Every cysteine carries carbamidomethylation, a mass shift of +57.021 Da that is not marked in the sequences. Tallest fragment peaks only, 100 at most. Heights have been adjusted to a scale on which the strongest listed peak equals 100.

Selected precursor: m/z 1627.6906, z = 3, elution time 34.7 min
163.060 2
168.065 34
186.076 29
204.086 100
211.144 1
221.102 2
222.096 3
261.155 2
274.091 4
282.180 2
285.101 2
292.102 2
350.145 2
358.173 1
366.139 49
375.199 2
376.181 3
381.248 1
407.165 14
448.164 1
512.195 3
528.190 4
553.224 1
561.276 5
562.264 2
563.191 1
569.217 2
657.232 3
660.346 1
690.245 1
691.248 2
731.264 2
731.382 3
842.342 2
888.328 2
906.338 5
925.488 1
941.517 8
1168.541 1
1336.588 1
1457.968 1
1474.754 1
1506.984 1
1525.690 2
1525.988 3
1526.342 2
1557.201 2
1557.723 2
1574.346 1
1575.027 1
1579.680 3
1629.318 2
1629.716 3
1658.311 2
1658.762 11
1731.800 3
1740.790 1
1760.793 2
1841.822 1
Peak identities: no ion series assigned
Peptide: no peptide assigned
Neutral mass: 4880.050 Da

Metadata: Protein cleavage by trypsin. The experiment used HCD for fragmentation.